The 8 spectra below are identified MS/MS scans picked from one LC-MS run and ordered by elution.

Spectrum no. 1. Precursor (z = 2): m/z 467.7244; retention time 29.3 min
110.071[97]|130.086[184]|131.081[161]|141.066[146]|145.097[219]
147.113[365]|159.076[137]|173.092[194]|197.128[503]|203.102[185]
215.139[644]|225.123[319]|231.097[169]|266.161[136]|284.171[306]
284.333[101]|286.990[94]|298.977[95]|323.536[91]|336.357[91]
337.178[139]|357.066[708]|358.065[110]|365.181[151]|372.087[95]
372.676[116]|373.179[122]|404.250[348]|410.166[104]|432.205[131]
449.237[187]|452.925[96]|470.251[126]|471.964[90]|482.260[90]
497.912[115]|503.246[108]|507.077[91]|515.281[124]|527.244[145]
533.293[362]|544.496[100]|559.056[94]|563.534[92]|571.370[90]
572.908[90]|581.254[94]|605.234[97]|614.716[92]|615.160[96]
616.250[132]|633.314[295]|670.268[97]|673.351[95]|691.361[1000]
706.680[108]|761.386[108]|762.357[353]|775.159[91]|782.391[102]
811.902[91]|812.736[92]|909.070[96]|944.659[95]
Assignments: [(147.113, "y(1)"), (284.171, "y(2)"), (470.251, "y(3)"), (633.314, "y(4)"), (762.357, "y(5)"), (432.205, "y(6)^2+"), (173.092, "b(2)"), (130.086, "y(1)-NH3"), (266.161, "y(2)-H2O"), (372.676, "y(5)-H2O^2+"), (145.097, "a(2)"), (616.250, "int EYWH"), (110.071, "H immonium")]
Assignment: ATEYWHK
Probability correct: 99%
Next best: none in contention
Error: -0.2 ppm

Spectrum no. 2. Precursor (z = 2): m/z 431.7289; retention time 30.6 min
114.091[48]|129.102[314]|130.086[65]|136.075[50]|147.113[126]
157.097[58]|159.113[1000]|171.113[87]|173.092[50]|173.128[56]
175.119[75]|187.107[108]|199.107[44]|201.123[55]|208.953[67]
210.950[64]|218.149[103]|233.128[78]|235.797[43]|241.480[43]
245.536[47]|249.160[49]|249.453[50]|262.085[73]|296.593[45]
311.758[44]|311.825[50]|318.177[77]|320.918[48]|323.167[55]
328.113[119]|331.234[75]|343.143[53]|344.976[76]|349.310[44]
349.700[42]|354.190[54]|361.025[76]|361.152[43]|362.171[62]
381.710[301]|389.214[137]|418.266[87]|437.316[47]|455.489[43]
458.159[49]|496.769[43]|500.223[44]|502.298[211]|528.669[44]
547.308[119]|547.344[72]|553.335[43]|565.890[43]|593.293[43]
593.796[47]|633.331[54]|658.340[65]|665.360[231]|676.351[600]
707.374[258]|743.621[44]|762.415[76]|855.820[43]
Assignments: [(147.113, "y(1)"), (218.149, "y(2)"), (331.234, "y(3)"), (418.266, "y(4)"), (547.308, "y(5)"), (676.351, "y(6)"), (187.107, "b(2)"), (129.102, "y(1)-H2O"), (130.086, "y(1)-NH3"), (201.123, "y(2)-NH3"), (658.340, "y(6)-H2O"), (159.113, "a(2)")]
Assignment: SVEESLAK
Probability correct: 99%
Next best: none in contention
Error: -1.3 ppm

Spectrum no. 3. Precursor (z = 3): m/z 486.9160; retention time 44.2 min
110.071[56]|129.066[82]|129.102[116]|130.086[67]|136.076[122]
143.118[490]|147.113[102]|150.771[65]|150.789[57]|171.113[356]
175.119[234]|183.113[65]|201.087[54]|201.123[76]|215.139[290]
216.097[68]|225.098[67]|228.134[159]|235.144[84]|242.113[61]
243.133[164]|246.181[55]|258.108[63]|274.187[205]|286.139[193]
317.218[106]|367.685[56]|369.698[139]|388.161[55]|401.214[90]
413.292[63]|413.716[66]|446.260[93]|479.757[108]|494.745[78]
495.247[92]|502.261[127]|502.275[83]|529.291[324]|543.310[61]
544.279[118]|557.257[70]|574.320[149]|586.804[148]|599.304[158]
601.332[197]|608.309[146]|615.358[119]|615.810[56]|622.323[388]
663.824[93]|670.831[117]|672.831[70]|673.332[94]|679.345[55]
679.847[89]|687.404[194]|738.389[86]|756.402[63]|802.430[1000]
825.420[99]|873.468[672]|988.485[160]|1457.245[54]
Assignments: [(175.119, "y(1)"), (274.187, "y(2)"), (479.757, "y(8)^2+"), (529.291, "y(9)^2+"), (586.804, "y(10)^2+"), (622.323, "y(11)^2+"), (679.345, "y(12)^2+"), (216.097, "b(2)"), (756.402, "y(6)-NH3"), (670.831, "y(12)-NH3^2+"), (679.847, "y(12)^2+ iso1")]
Assignment: TNADVNAVRDEVR
Probability correct: 98%
Next best: none in contention
Error: +2.7 ppm
Probable co-eluting peptide: VADLQEAVK (2+, m/z 486.77): y(1) 147.113, b(2) 171.113, y(2) 246.181, b(3) 286.139, y(3) 317.218, y(4) 446.260, y(5) 574.320, y(6) 687.404, y(7) 802.430, y(8) 873.468

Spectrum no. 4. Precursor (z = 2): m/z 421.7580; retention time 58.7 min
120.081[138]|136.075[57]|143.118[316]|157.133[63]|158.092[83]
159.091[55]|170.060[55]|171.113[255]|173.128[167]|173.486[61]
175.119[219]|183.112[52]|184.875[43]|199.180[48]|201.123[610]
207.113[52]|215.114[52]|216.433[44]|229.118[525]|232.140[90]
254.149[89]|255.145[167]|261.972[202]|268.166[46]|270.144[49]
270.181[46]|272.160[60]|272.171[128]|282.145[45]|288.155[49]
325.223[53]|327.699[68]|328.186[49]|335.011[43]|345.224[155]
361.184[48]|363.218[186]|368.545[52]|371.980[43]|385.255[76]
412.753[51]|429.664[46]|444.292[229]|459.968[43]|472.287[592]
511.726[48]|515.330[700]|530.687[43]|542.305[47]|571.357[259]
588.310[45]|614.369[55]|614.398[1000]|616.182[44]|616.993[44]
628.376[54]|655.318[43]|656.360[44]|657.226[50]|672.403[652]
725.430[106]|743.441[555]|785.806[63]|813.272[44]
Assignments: [(175.119, "y(1)"), (232.140, "y(2)"), (345.224, "y(3)"), (444.292, "y(4)"), (515.330, "y(5)"), (614.398, "y(6)"), (743.441, "y(7)"), (229.118, "b(2)"), (328.186, "b(3)"), (158.092, "y(1)-NH3"), (215.114, "y(2)-NH3"), (725.430, "y(7)-H2O"), (363.218, "y(7)-H2O^2+"), (201.123, "a(2)"), (412.753, "parent-H2O^2+"), (143.118, "int VA-CO"), (171.113, "int VA"), (270.181, "int VAV")]
Assignment: VEVAVLGR
Probability correct: 99%
Next best: none in contention
Error: -0.8 ppm

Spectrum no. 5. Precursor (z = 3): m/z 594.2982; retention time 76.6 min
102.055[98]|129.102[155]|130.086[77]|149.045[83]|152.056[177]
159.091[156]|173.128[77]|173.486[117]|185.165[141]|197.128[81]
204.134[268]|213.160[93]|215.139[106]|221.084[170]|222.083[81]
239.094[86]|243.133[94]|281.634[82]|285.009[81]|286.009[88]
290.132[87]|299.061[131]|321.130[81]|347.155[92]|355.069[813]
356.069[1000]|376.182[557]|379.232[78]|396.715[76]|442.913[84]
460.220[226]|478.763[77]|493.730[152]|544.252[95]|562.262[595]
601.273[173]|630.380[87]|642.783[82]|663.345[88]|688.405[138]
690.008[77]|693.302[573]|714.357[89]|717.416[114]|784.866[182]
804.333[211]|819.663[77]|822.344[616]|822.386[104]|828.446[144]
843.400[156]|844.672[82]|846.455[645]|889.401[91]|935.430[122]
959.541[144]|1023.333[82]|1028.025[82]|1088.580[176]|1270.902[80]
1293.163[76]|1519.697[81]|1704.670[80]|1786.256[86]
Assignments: [(204.134, "y(2)"), (376.182, "y(4)"), (562.262, "y(5)"), (281.634, "y(5)^2+"), (693.302, "y(6)"), (347.155, "y(6)^2+"), (822.344, "y(7)"), (935.430, "y(8)"), (630.380, "b(6)"), (717.416, "b(7)"), (846.455, "b(8)"), (959.541, "b(9)"), (1088.580, "b(10)"), (129.102, "y(1)-H2O"), (130.086, "y(1)-NH3"), (544.252, "y(5)-H2O"), (804.333, "y(7)-H2O"), (828.446, "b(8)-H2O"), (185.165, "int VL-CO"), (197.128, "int LT-H2O"), (213.160, "int VL"), (215.139, "int LT"), (243.133, "int EI"), (290.132, "int TST"), (102.055, "E immonium"), (159.091, "W immonium")]
Assignment: KVLTSTSEIEMWGDGK
Probability correct: 99%
Next best: none in contention
Error: +0.8 ppm

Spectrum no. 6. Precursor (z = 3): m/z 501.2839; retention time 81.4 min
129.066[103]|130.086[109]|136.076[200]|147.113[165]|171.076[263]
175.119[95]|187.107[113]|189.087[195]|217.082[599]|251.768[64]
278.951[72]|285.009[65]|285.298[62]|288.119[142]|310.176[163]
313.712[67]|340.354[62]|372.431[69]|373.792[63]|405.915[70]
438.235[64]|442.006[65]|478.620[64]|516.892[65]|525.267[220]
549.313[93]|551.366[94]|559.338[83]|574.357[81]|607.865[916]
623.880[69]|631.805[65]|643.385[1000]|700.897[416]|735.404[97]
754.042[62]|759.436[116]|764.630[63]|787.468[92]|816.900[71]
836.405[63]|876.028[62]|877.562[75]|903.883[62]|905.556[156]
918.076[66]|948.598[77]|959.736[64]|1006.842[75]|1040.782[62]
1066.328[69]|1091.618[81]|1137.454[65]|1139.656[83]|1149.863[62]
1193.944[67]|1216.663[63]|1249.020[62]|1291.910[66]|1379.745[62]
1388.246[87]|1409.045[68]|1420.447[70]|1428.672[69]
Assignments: [(147.113, "y(1)"), (310.176, "y(2)"), (438.235, "y(4)"), (525.267, "y(5)"), (735.404, "y(7)"), (559.338, "y(10)^2+"), (607.865, "y(11)^2+"), (643.385, "y(12)^2+"), (700.897, "y(13)^2+"), (217.082, "b(2)"), (288.119, "b(3)"), (130.086, "y(1)-NH3"), (189.087, "a(2)"), (129.066, "int GA"), (136.076, "Y immonium")]
Assignment: TDAPLRLPISGAYK
Probability correct: 99%
Next best: none in contention
Error: -0.1 ppm

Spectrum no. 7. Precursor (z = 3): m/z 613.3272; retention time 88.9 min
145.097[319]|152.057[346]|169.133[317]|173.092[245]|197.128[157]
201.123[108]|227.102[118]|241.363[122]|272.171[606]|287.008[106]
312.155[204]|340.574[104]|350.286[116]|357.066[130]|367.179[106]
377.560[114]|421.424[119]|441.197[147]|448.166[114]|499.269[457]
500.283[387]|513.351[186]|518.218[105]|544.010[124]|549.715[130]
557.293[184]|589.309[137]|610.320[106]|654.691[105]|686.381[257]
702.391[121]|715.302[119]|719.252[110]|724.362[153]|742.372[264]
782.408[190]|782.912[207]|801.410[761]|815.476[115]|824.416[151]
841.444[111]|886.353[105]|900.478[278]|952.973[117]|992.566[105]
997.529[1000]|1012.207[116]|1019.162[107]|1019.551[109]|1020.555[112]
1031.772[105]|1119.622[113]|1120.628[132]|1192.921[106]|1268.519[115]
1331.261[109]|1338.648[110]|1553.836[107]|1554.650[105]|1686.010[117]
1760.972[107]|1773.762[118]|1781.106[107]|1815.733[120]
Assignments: [(272.171, "y(2)"), (500.283, "y(4)"), (686.381, "y(6)"), (801.410, "y(7)"), (900.478, "y(8)"), (997.529, "y(9)"), (499.269, "y(9)^2+"), (557.293, "b(5)"), (742.372, "b(7)"), (841.444, "b(8)"), (441.197, "b(4)-NH3"), (610.320, "b(6)-H2O"), (724.362, "b(7)-H2O"), (824.416, "b(8)-NH3"), (1019.551, "b(10)-H2O"), (169.133, "int VP-CO"), (197.128, "int VP"), (227.102, "int EP"), (312.155, "int PVD"), (1020.555, "b(10)-H2O iso1")]
Assignment: QTLDVANVPVDSVVEPR
Probability correct: 99%
Next best: none in contention
Error: +0.9 ppm

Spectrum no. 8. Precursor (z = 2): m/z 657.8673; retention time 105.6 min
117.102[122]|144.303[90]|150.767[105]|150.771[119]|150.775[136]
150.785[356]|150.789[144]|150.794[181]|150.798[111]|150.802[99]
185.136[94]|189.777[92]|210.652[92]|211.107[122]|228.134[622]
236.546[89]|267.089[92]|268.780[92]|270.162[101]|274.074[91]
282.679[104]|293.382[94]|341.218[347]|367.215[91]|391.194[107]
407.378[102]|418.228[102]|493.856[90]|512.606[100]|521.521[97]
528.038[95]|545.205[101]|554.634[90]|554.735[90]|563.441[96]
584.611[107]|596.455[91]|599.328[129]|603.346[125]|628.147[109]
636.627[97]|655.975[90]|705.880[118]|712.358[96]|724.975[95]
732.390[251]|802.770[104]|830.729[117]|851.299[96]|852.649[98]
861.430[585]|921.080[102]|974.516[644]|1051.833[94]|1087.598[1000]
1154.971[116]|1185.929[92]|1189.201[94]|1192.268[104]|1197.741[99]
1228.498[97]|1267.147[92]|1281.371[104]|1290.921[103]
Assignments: [(391.194, "y(3)"), (603.346, "y(5)"), (732.390, "y(6)"), (861.430, "y(7)"), (974.516, "y(8)"), (1087.598, "y(9)"), (228.134, "b(2)"), (341.218, "b(3)"), (599.328, "y(10)-H2O^2+"), (211.107, "b(2)-NH3")]
Assignment: VQLLEEVLESR
Probability correct: 99%
Next best: none in contention
Error: +0.7 ppm

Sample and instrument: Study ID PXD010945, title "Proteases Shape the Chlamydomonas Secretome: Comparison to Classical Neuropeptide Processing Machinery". Organism(s): Chlamydomonas reinhardtii. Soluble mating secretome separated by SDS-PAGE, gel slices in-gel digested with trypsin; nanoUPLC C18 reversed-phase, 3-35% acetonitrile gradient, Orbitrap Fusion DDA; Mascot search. Sample conditions: material: soluble secretome of mating gametes; extract: SDS-PAGE gel slice, tryptic digest. The proteins were cleaved with trypsin. Note that the instrument was Orbitrap Fusion.